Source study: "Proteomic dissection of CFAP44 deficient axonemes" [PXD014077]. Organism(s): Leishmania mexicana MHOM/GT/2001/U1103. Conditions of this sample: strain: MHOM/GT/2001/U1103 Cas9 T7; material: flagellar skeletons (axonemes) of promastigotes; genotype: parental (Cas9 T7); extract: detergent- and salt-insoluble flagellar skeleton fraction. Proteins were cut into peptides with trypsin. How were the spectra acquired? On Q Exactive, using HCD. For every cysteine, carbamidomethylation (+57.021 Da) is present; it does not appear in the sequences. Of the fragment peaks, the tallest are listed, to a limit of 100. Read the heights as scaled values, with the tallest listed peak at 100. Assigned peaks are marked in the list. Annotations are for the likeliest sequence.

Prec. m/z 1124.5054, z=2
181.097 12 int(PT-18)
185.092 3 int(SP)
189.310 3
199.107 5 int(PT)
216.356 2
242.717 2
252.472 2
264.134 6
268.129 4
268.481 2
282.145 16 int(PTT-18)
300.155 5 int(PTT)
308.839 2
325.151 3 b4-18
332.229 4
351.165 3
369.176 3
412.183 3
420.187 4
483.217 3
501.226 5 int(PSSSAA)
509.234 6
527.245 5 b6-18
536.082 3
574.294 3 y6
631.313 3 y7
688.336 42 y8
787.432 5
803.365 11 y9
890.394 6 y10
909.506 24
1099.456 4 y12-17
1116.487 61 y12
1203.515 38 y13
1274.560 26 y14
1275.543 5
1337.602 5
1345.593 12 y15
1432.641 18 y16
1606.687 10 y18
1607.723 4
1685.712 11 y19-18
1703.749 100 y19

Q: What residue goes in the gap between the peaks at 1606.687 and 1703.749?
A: They sit 97.062 apart, and that matches proline (P) (residue mass 97.053).

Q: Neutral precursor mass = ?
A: In daltons, 2246.996, from (m/z − 1.00728) × 2.

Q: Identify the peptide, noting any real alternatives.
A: ASSPTTPSSSAASPESDGGGSTGPR, 99%

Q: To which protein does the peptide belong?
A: Short-chain dehydrogenase (LMXM_36_2340, E9AT11), residues 306 to 330.